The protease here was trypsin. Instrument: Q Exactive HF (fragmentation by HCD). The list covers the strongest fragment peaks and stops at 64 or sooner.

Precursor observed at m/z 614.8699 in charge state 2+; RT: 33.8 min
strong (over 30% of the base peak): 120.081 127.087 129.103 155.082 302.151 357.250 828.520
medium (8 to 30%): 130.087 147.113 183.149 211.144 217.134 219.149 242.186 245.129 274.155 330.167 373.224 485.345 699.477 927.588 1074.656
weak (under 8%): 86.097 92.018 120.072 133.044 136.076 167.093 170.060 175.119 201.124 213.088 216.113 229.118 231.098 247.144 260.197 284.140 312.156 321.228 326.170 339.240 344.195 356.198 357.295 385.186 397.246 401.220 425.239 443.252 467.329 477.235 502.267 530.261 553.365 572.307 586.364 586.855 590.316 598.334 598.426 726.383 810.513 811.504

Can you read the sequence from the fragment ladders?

The precursor ion at m/z 614.8699 carries charge 2+, so its neutral mass is 1227.725 Da.

Start at 19.018 (water plus a proton) and follow the y series from the C-terminus:
y1 147.113: +128.095 = K
y2 260.197: +113.084 = L/I
y3 357.250: +97.053 = P
y4 485.345: +128.095 = K
y5 598.426: +113.081 = L/I
y6 699.477: +101.051 = T
y7 828.520: +129.043 = E
y8 927.588: +99.068 = V
y9 1074.656: +147.068 = F
Remainder from the last y ion to MH+: 154.08 = possibly G + P

With a proton (1.007) as the starting point, the b ladder from the N-terminus reads:
b2 155.082: +154.075 = possibly G + P
b3 302.151: +147.069 = F
b4 401.220: +99.069 = V
b5 530.261: +129.041 = E

That gives <154.075>FVETLKPLK; these steps do not settle the rest. Read L as L or I.

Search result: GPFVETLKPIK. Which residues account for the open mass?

GP accounts for the 154.075 gap (calc. 154.074).
The peptide's calculated mass is 1227.723 Da.

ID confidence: very strong, 99%
Peak labels:
imm(L/I): 86.097
imm(F): 120.081
a(2): 127.087
y(1)-H2O: 129.103
y(1)-NH3: 130.087
y(1): 147.113
b(2): 155.082
internal PI-CO: 183.149
internal VE-CO: 201.124
internal PI: 211.144
internal ET-H2O: 213.088
internal PF-CO: 217.134
internal FV-CO: 219.149
internal VE: 229.118
internal ET: 231.098
y(2)-H2O: 242.186
internal PF: 245.129
internal FV: 247.144
y(2): 260.197
a(3): 274.155
b(3)-H2O: 284.140
b(3): 302.151
internal VET-H2O: 312.156
internal VET: 330.167
y(3)-H2O: 339.240
internal PFV: 344.195
y(3): 357.250
a(4): 373.224
b(4): 401.220
internal VETL: 443.252
internal FVET: 477.235
y(4): 485.345
a(5): 502.267
b(5): 530.261
y(10)++: 586.364
y(5): 598.426
y(6): 699.477
b(7)-H2O: 726.383
y(7)-H2O: 810.513
y(7): 828.520
y(8): 927.588
y(9): 1074.656